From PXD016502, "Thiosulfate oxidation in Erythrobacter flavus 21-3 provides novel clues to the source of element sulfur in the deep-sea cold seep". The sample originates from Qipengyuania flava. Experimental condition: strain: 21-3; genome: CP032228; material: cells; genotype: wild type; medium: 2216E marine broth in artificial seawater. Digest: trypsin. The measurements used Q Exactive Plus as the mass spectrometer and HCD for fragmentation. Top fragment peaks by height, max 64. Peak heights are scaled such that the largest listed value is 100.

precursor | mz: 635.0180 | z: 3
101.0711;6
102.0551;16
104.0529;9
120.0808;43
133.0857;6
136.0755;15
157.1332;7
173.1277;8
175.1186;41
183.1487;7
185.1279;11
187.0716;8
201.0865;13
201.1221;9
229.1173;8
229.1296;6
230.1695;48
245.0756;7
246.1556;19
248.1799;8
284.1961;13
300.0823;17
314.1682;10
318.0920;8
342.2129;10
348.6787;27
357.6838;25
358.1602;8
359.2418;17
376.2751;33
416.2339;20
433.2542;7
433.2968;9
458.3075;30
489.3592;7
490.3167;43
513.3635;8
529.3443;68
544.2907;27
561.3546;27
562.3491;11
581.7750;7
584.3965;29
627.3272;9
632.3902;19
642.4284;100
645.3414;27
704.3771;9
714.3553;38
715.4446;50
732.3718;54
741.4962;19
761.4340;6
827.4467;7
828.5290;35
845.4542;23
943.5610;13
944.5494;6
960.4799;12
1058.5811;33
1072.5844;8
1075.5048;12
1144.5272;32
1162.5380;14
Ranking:
  [TMT6plex]-GEQTSIDDSVLAVLAR [99%]
Mass error: +3.2 ppm
Intensity explained: 64%
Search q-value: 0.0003
Protein match: Cation-transporting P-type ATPase (D0Y83_01400, A0A5P6N7T6)
Position in protein: 353-368
Ion assignments:
- y6, 642.43
- y5, 529.34
- b5, 732.37
- tag ion, 230.17
- y1, 175.12
- b5-18, 714.36
- y8, 828.53
- y10, 1058.58
- b9-18, 1144.53
- y4, 458.31
- b4, 645.34
- b3, 544.29
- b6, 845.45
- b2, 416.23
- y7, 741.50
- y2, 246.16
- y3, 359.24
- DDS-18 internal, 300.08
- imm E, 102.06
- b9, 1162.54
- y9, 943.56
- VLA internal, 284.20
- b7, 960.48
- b8, 1075.50
- LA internal, 185.13
- y3-17, 342.21
- b4-18, 627.33
- SI internal, 201.12
- a5, 704.38
- SI-28 internal, 173.13
- DDS internal, 318.09
- ID internal, 229.12
- LA-28 internal, 157.13
- b6-18, 827.45
- imm Q, 101.07
- y2-17, 229.13